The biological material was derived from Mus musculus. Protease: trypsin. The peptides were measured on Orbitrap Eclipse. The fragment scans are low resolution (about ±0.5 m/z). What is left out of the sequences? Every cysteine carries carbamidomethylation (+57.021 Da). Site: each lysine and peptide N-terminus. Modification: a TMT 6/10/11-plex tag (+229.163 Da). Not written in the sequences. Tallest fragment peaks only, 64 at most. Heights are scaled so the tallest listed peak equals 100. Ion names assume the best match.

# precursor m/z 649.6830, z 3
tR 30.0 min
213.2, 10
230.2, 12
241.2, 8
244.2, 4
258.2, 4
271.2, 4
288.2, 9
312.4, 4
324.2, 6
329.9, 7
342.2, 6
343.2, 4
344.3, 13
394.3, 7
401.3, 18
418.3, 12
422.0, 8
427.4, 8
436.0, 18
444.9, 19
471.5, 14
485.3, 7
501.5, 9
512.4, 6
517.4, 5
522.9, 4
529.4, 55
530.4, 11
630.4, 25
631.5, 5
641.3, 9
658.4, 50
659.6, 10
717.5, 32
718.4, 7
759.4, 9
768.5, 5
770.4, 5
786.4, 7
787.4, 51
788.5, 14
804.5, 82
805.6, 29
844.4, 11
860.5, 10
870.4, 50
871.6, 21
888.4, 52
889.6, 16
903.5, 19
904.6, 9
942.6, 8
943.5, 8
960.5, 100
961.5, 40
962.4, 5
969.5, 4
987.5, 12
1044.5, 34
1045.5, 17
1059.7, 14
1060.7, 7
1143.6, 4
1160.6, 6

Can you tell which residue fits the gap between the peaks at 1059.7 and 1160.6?
Subtraction gives 100.9, which matches the residue mass of threonine (T) (101.0).

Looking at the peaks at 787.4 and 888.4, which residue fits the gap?
For a gap of 101.0, the match is threonine (T), with residue mass 101.0.

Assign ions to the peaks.
y2 (288.2); y5 (630.4); y6 (717.5); y7 (804.5); y8 (903.5); y9 (960.5); y10 (1059.7); y11 (1160.6); b1 (344.3); b4 (658.4); b5 (787.4); b6 (888.4); b6 2+ (444.9); b7 (987.5); b8 (1044.5); b8 2+ (522.9); b9 (1143.6); y2-NH3 (271.2); y7-H2O (786.4); y9-H2O (942.6); b4-NH3 (641.3); b5-NH3 (770.4); b6-H2O (870.4); b7-H2O (969.5); a5 (759.4); a6 (860.5); y3 or b2 (401.3); y4 or b3 (529.4); y5 13C (631.5); y6 13C (718.4); b5 13C (788.5); y7 13C (805.6); b6-H2O 13C (871.6); b6 13C (889.6); y8 13C (904.6); y9 13C (961.5); b8 13C (1045.5); y10 13C (1060.7)

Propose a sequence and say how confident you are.
NGQEETVGVSSTQLIR
Probability: 0.99

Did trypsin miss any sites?
No site was missed.

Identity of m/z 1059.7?
Peak m/z 1059.7 -> y10: the last 10 residues (VGVSSTQLIR), charge 1+.